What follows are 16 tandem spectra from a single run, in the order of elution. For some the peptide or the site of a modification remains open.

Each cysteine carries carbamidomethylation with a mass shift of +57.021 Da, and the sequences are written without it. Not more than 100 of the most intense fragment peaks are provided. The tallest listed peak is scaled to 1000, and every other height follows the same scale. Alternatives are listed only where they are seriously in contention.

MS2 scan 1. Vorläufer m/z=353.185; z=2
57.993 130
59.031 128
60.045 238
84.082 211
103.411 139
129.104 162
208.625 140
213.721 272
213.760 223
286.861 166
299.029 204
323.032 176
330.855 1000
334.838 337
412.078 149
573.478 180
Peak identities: 60.045: immonium S | 84.082: immonium K-NH3
ID: KSNDGGK
Assignment confidence: toss-up, 50%
Observed mass: 704.355 Da

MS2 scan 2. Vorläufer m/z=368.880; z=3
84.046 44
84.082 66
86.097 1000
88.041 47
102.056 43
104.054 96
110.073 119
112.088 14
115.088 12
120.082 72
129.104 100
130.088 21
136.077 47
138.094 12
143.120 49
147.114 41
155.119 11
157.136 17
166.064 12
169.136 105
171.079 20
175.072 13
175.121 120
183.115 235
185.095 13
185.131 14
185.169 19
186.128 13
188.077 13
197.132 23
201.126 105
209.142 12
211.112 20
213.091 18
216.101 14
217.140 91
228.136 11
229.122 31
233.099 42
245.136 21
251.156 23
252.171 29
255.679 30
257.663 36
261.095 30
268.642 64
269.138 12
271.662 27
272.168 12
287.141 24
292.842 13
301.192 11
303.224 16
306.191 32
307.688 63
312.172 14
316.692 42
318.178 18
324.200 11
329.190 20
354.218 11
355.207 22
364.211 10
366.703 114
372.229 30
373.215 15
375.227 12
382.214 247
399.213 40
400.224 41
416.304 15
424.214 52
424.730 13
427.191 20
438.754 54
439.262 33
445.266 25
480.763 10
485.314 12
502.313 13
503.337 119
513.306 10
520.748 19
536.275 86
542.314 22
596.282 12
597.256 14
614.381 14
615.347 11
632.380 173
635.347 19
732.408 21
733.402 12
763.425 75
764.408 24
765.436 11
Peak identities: 84.046: immonium E-H2O | 84.082: immonium K-NH3 | 86.097: immonium L/I | 88.041: a1 | 102.056: immonium E | 104.054: immonium M | 112.088: immonium R-NH3 | 129.104: y1-H2O | 130.088: y1-NH3 | 147.114: y1 | 201.126: a2 | 211.112: b2-H2O | 217.140: internal IM-CO | 229.122: b2 | 233.099: internal ME-CO | 245.136: internal IM | 252.171: y4^2+ | 261.095: internal ME | 292.842: y7^3+ | 307.688: y5-H2O^2+ | 316.692: y5^2+ | 324.200: b3-H2O | 373.215: y6-H2O^2+ | 382.214: y6^2+ | 438.754: y7^2+ | 485.314: y4-H2O | 503.337: y4 | 615.347: y5-NH3 | 632.380: y5 | 763.425: y6
ID: DLIMERVTK
Assignment confidence: likely, 80%
Observed mass: 1103.618 Da

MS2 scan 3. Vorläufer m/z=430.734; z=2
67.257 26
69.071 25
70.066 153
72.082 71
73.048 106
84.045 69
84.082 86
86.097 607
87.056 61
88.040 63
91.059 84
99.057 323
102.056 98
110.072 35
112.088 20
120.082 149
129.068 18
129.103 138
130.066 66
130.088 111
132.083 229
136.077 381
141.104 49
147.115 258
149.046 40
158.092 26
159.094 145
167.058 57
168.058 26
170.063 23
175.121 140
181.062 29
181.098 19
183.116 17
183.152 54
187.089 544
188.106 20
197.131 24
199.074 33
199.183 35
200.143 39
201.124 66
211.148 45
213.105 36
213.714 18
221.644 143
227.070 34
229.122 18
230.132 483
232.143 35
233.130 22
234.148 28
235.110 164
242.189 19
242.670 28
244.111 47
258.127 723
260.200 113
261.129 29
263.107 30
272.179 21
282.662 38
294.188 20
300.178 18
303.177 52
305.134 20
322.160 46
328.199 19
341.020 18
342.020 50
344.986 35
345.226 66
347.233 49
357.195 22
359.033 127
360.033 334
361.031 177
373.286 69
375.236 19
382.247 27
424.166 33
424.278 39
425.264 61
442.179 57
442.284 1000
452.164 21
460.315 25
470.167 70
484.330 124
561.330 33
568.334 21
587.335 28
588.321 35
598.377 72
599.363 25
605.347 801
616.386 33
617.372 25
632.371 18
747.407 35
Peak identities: no assignments
ID: none found
Observed mass: 859.453 Da

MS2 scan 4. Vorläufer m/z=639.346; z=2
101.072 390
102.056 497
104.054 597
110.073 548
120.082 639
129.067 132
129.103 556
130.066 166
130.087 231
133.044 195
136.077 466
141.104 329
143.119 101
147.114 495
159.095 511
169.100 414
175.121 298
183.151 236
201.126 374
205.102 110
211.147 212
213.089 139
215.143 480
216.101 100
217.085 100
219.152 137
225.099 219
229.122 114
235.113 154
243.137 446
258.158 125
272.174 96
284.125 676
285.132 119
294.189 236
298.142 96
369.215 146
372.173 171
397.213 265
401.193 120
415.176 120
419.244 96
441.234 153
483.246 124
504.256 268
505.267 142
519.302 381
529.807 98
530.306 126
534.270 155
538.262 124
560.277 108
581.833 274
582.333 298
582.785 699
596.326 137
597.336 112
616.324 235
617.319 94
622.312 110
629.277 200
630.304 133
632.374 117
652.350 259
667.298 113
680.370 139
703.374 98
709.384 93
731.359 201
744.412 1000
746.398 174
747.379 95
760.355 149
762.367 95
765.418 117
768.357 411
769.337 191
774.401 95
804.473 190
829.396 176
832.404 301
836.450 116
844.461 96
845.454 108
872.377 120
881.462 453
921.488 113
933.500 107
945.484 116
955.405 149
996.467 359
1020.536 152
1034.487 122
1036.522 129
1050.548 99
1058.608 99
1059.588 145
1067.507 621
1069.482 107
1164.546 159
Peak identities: no assignments
ID: unknown
Observed mass: 1276.677 Da

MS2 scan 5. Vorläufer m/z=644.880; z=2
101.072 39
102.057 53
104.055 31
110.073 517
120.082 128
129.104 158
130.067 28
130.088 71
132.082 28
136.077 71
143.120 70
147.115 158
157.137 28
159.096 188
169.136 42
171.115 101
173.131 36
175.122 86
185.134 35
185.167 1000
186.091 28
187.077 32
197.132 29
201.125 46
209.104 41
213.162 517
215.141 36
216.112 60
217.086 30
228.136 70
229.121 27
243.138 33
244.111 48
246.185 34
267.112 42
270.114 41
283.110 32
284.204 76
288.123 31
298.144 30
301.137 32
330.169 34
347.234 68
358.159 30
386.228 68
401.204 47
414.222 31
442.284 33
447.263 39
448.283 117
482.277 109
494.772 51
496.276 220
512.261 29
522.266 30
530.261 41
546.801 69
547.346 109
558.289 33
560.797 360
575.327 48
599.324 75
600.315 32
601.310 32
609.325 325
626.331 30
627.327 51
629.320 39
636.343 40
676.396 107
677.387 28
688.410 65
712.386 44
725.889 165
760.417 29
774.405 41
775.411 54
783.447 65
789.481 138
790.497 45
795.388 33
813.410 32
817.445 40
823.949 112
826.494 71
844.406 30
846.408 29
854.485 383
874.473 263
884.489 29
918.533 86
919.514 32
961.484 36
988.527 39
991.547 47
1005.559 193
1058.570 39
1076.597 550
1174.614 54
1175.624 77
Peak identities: no assignments
ID: no peptide assigned
Observed mass: 1287.745 Da

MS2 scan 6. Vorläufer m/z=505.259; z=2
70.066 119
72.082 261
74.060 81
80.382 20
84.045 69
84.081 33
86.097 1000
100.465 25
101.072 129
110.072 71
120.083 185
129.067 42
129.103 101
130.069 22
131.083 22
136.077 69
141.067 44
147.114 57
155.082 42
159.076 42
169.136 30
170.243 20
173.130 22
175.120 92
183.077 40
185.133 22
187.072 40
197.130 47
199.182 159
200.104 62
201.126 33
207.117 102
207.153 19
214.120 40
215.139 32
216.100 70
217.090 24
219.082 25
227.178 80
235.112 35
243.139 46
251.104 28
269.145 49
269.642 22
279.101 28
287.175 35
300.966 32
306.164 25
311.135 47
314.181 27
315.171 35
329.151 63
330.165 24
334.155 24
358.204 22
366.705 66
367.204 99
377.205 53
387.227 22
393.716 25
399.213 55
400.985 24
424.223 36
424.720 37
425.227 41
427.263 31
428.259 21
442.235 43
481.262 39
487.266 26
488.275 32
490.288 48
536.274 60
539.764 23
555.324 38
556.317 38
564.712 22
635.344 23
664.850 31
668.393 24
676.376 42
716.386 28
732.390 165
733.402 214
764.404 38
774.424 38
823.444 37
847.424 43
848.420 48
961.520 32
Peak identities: no assignments
ID: no confident match
Observed mass: 1008.503 Da

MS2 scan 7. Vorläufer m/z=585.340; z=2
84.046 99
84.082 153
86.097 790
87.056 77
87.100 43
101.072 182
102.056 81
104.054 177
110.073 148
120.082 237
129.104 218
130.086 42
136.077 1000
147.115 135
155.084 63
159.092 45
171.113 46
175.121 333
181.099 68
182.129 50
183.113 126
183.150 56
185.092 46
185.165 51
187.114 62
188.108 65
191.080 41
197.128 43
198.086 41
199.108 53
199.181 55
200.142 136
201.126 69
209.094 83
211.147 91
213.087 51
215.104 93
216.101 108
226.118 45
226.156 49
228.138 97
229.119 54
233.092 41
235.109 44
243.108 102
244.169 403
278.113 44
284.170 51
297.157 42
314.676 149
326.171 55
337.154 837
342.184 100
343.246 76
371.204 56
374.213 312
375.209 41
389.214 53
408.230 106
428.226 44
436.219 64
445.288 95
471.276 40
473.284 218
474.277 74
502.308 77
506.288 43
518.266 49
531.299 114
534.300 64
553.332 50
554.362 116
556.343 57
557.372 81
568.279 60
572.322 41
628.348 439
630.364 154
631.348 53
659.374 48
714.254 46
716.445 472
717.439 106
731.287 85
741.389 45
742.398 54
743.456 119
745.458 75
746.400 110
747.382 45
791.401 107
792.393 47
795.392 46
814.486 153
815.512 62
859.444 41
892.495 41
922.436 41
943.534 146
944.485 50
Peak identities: 84.046: immonium E-H2O | 84.082: immonium K-NH3 | 86.097: immonium L/I | 87.100: immonium L/I M+1 | 101.072: immonium Q | 102.056: a1 | 129.104: y1-H2O | 130.086: y1-NH3 | 136.077: immonium Y | 147.115: y1 | 199.108: a2 | 209.094: b2-H2O | 226.156: y2-H2O | 244.169: y2 | 337.154: b3-H2O | 374.213: internal PLY | 436.219: b4-H2O | 473.284: internal VPLY | 716.445: y6 | 815.512: y7
ID: EPQVPLYVPK
Assignment confidence: very likely, 90%
Matched intensity: 45% | Species: Homo sapiens | Observed mass: 1168.665 Da

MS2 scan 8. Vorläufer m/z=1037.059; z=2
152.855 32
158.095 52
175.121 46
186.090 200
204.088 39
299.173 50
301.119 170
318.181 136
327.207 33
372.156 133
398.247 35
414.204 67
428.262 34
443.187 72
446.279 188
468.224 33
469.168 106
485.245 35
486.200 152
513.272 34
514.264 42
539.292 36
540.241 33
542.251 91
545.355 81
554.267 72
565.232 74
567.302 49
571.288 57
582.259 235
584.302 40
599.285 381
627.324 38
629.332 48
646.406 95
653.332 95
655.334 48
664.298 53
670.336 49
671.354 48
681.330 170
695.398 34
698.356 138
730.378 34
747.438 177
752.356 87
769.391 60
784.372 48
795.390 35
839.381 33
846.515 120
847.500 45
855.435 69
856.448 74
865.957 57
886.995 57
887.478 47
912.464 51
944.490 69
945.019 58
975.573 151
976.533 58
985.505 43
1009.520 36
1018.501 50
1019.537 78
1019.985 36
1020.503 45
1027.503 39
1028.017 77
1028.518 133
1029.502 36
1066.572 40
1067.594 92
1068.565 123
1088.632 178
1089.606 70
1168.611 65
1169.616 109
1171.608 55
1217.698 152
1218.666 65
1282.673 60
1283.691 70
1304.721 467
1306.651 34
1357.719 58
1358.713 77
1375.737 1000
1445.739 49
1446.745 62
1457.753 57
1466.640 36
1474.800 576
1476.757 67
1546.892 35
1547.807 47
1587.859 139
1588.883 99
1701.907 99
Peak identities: 158.095: y1-NH3 | 175.121: y1 | 627.324: b6 | 855.435: b8 | 912.464: b16-H2O^2+ | 976.533: y8 | 1028.518: precursor-NH3^2+ | 1089.606: y9 | 1218.666: y10 | 1446.745: y12 | 1701.907: y15
ID: QRSPASDLELRFAQELGR
Assignment confidence: toss-up, 40%
Observed mass: 2072.103 Da

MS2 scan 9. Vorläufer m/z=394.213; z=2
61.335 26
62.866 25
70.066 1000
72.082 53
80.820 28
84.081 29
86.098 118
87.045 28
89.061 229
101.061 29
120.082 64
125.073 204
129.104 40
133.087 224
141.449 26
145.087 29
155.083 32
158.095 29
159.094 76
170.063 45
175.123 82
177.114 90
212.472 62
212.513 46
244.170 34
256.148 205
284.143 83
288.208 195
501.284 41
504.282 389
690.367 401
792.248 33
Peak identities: no assignments
ID: unknown
Observed mass: 786.411 Da

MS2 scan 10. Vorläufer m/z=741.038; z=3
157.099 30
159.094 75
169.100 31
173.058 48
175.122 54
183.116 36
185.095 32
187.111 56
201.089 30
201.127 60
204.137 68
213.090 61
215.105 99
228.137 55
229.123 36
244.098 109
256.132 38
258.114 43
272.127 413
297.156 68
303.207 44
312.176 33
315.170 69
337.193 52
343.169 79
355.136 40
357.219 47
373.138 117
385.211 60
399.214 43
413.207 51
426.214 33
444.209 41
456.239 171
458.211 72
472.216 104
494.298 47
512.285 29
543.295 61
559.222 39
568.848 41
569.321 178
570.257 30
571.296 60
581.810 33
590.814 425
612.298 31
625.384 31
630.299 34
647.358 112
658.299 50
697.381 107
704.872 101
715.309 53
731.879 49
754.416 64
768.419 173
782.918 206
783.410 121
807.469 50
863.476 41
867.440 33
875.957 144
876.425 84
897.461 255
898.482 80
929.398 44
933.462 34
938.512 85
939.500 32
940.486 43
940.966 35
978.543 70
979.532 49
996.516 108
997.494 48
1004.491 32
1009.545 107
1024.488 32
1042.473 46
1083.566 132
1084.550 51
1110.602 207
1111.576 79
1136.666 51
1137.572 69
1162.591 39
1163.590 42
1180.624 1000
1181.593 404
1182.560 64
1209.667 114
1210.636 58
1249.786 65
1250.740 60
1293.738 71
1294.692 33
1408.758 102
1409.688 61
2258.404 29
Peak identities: no assignments
ID: no confident match
Observed mass: 2220.092 Da

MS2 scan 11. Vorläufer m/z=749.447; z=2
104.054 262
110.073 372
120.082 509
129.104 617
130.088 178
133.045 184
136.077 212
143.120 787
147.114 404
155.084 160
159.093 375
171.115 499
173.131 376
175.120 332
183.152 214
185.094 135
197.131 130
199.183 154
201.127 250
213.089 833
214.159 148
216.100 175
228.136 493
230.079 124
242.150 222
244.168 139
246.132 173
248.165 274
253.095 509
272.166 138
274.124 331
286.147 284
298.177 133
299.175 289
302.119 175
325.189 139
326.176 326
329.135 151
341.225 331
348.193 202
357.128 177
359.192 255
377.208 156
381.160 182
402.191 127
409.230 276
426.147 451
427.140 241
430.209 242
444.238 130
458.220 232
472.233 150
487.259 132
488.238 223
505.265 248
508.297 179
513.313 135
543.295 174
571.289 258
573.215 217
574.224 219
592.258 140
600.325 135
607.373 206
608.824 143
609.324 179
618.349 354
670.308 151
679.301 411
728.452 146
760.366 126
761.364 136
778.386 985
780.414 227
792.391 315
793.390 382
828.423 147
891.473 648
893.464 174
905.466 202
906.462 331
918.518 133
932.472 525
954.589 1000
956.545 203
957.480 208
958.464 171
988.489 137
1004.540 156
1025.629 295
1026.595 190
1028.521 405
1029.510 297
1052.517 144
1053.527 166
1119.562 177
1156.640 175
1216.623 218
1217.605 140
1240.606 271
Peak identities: no assignments
ID: no peptide assigned
Observed mass: 1496.879 Da
Seems to contain ions of: GLDWVKEEAPDILCLQETK (3+), giving 147.114: y1 | 505.265: y4 | 571.289: b5 | 618.349: y5 | 828.423: b7 | 1004.540: y8 | 1216.623: y10

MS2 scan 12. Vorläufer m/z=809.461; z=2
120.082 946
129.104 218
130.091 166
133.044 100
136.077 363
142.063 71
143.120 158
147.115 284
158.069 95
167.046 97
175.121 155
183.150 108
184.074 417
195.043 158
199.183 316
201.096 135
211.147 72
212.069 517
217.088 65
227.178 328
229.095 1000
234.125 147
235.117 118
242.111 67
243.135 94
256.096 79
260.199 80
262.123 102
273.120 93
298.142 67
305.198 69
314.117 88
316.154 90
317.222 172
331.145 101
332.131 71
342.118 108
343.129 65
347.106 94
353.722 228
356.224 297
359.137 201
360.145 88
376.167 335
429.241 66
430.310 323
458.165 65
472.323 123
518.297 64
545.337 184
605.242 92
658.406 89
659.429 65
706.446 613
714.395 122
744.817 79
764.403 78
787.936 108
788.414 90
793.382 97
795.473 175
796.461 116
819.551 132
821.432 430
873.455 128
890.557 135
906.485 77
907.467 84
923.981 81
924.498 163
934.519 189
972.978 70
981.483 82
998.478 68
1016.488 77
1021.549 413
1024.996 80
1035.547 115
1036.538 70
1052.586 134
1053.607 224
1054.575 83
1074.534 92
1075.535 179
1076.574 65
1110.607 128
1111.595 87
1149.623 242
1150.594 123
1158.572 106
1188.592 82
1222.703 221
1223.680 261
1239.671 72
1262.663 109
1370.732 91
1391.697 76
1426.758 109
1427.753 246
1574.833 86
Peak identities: 120.082: immonium F | 175.121: y1 | 199.183: a2 | 227.178: b2 | 273.120: internal GTN | 356.224: b3 | 376.167: internal NNF | 764.403: y6 | 821.432: y7 | 934.519: y8 | 1021.549: y9 | 1052.586: b10-NH3 | 1149.623: y10 | 1426.758: b13-NH3
ID: LLELQSIGTNNFLR
Assignment confidence: very likely, 95%
Matched intensity: 25% | Species: Homo sapiens | Observed mass: 1616.907 Da

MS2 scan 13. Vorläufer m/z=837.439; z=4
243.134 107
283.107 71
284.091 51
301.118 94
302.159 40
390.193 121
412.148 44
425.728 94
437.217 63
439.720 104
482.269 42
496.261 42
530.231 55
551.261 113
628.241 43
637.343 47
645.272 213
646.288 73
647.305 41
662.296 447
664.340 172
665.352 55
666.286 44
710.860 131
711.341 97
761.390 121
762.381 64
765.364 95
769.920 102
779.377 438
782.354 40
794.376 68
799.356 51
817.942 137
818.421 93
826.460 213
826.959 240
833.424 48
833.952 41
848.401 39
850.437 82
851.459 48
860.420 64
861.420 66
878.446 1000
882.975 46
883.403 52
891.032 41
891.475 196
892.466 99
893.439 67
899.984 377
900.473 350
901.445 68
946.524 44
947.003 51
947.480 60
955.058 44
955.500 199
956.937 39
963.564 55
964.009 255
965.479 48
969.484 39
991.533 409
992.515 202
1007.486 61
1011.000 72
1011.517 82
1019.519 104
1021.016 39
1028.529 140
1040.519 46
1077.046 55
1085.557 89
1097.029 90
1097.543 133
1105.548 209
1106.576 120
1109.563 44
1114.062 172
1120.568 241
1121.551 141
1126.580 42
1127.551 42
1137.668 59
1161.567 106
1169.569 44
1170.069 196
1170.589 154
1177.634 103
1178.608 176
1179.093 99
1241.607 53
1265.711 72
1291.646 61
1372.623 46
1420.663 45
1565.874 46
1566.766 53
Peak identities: no assignments
ID: no confident match
Observed mass: 3345.727 Da

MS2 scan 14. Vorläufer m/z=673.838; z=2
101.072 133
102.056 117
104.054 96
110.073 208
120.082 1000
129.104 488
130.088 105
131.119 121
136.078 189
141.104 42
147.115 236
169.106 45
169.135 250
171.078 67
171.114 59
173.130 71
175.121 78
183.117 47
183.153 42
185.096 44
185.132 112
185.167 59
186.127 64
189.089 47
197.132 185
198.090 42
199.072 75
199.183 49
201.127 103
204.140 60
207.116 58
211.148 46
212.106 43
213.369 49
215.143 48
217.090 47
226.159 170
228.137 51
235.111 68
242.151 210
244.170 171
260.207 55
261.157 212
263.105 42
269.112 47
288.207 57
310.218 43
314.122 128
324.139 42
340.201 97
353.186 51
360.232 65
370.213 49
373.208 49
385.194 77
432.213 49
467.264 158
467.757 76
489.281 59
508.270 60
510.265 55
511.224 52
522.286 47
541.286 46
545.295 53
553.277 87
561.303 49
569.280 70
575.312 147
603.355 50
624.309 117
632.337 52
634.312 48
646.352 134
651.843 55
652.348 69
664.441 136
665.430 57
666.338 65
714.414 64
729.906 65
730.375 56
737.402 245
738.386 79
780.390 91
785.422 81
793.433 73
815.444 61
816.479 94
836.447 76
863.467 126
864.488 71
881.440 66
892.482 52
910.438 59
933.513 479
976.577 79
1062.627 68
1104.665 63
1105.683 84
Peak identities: no assignments
ID: no confident match
Observed mass: 1345.661 Da

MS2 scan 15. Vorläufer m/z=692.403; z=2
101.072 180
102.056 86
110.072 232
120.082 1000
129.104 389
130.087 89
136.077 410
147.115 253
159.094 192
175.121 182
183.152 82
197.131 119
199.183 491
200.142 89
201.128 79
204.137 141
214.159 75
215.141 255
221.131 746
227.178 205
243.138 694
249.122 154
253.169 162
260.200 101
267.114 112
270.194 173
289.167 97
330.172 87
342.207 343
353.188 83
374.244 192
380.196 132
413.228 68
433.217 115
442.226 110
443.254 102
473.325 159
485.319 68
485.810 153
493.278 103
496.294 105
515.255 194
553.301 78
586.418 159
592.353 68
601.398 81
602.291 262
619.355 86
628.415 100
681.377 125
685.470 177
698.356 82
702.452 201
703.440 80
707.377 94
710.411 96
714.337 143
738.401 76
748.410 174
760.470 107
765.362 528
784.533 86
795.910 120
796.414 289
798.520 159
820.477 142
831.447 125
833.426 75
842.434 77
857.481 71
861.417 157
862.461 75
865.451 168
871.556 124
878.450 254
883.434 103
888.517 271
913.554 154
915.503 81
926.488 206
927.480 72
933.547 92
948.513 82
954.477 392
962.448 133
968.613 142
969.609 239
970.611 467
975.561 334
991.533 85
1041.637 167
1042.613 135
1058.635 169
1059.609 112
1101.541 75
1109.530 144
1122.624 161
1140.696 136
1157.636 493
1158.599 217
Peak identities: 102.056: immonium E | 175.121: y1 | 199.183: a2 | 227.178: b2 | 270.194: y2-H2O | 342.207: b3 | 628.415: y5 | 798.520: y7 | 913.554: y8 | 1042.613: y9 | 1157.636: y10
ID: IIDEDGLLNLIR
Assignment confidence: likely, 65%
Observed mass: 1382.791 Da
Probably mixed in: TFYGLHQDFPSVVLVGLGK (3+), giving 147.115: y1 | 204.137: y2 | 374.244: y4 | 685.470: y7 | 784.533: y8 | 962.448: b8

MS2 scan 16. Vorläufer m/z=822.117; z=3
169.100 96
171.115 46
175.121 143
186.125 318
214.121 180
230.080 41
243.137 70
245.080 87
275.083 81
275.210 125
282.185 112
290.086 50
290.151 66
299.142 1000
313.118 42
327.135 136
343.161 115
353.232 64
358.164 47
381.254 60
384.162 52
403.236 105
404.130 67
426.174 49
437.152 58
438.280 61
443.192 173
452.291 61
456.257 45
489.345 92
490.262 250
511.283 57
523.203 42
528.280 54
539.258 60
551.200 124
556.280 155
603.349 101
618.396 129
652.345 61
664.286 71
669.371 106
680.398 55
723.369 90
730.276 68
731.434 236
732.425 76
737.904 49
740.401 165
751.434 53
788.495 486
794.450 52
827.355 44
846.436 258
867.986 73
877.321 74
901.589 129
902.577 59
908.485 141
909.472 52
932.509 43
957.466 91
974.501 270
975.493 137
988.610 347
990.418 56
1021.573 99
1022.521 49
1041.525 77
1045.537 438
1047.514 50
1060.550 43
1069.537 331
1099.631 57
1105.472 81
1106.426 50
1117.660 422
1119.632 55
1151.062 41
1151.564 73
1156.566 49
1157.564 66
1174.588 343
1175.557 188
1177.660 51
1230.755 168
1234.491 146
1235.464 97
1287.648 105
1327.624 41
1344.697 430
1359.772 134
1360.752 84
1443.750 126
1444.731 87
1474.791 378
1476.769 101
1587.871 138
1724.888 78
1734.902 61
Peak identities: no assignments
ID: not identified
Observed mass: 2463.329 Da

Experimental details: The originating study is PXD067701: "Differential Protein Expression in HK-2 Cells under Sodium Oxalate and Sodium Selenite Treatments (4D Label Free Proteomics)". In terms of species, the sample is from Homo sapiens. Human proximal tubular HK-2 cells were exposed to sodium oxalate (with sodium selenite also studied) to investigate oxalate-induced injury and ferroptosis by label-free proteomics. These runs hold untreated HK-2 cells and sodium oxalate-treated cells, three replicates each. Sample conditions: strain: HK-2; material: cells. The protein sample was treated with trypsin for digestion. Precursors were fragmented using HCD; instrument: Q Exactive.